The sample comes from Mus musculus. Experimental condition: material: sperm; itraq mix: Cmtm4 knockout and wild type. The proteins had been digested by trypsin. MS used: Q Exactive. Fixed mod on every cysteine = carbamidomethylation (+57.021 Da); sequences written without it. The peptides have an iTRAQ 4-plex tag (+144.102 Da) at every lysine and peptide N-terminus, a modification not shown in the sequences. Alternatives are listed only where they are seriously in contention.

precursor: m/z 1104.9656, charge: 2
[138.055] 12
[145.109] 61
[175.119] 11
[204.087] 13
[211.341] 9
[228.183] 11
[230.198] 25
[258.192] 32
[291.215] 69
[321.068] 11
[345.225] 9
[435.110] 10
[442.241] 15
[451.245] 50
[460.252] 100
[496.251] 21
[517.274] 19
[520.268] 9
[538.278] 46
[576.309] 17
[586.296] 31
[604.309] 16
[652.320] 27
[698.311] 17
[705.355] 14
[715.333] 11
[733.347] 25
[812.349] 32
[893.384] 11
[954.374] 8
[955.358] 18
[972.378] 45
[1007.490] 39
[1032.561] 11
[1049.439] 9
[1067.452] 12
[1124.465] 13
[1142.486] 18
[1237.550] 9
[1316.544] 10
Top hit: LSDGSECSSGICCNSCK
Confidence: 0.99
Lower-ranked matches: none
Precursor mass error: +0.3 ppm
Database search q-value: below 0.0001
Protein match: Disintegrin and metalloproteinase domain-containing protein 2 (Adam2, Q60718)
Assigned peaks:
- 291.215: y1
- 451.245: y2
- 538.278: y3
- 652.320: y4
- 812.349: y5
- 972.378: y6
- 1142.486: y8
- 1316.544: y10
- 258.192: b1
- 345.225: b2
- 460.252: b3
- 517.274: b4
- 604.309: b5
- 733.347: b6
- 893.384: b7
- 1067.452: b9
- 1124.465: b10
- 1237.550: b11
- 520.268: y3-H2O
- 954.374: y6-H2O
- 955.358: y6-NH3
- 442.241: b3-H2O
- 586.296: b5-H2O
- 715.333: b6-H2O
- 1049.439: b9-H2O
- 230.198: a1
- 576.309: a5
- 705.355: a6
- 321.068: int(CC)
- 435.110: int(CCN)
- 145.109: tag ion